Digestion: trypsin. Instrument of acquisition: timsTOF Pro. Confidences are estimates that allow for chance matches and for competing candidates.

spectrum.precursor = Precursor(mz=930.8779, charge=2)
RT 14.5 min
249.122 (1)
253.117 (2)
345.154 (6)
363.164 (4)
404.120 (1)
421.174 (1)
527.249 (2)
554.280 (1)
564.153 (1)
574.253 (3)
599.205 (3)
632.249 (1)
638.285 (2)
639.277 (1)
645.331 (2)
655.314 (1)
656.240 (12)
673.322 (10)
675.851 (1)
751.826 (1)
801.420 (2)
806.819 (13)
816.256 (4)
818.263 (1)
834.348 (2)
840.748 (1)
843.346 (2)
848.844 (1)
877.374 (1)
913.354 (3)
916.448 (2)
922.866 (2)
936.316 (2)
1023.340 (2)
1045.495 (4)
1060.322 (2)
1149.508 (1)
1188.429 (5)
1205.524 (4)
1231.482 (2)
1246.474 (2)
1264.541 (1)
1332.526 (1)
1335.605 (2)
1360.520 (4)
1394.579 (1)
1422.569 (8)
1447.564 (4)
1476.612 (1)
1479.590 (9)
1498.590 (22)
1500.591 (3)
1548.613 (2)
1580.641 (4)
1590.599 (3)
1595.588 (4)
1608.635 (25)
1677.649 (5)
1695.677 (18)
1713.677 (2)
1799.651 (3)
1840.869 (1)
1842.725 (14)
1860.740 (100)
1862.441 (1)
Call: FTNPNVKDEC[Carbamidomethyl]GC[Carbamidomethyl]GESF
Confidence: 0.99
Formula: C77H113N21O29S2
Explained intensity: 80%
Cleavages seen: 14 of 15
Precursor neutral mass: 1859.741 Da
Cleavage: one end was not made by the enzyme
Order not fixed by the main ion series: P4-N5
What each peak is: 253.117 y2; 599.205 y5; 656.240 y6; 816.256 y7; 1060.322 y9; 1188.429 y10; 1498.590 y13; 806.819 y14^2+; 1713.677 y15; 249.122 b2; 363.164 b3; 574.253 b5; 673.322 b6; 801.420 b7; 916.448 b8; 1045.495 b9; 1205.524 b10; 1422.569 b12; 1479.590 b13; 1608.635 b14; 1695.677 b15; 421.174 y4-18; 1595.588 y14-17; 345.154 b3-18; 655.314 b6-18; 1590.599 b14-18; 1677.649 b15-18; 645.331 a6; 1394.579 a12; 1580.641 a14; 1860.740 p; 404.120 int. GC[Carbamidomethyl]GE